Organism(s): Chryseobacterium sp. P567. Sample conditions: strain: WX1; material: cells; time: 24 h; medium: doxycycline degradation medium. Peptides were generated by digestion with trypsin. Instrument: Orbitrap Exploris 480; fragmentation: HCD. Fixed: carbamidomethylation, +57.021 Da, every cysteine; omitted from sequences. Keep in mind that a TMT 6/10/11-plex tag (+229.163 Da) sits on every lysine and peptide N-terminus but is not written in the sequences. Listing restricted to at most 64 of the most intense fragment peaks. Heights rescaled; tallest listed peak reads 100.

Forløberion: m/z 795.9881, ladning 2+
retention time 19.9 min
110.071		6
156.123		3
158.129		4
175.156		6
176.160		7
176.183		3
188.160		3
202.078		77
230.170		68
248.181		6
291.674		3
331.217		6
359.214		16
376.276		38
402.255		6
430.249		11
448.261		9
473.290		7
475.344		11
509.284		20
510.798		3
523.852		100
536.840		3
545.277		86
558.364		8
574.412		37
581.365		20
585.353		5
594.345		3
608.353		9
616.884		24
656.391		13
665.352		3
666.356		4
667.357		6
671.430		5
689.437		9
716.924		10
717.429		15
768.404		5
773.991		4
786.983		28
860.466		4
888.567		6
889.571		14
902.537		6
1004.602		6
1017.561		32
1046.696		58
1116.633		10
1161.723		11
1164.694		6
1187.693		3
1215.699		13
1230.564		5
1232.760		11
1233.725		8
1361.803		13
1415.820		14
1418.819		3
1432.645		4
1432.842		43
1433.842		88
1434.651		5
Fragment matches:
- 376.276: y1 +K
- 475.344: y2 +V
- 574.412: y3 +V
- 689.437: y4 +D
- 1046.696: y5 +K
- 523.852: y5^2
- 1161.723: y6 +N[+0.9840]
- 581.365: y6^2
- 1232.760: y7 +A
- 616.884: y7^2
- 359.214: b1 +E
- 430.249: b2 +A
- 545.277: b3 +N[+0.9840]
- 902.537: b4 +K
- 1017.561: b5 +D
- 509.284: b5^2
- 1116.633: b6 +V
- 1215.699: b7 +V
- 608.353: b7^2
- 671.430: y4-H2O
- 331.217: a1
- 402.255: a2
- 786.983: p-H2O^2
- 473.290: int N[+0.9840]K
- 230.170: whole tag
First choice: EAN[+0.9840]KDVVK
Certainty: 99%
Theoretical neutral mass: 1589.9597 Da | Precursor mass error: +1.2 ppm | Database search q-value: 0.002 | Observed mass: 1589.962 Da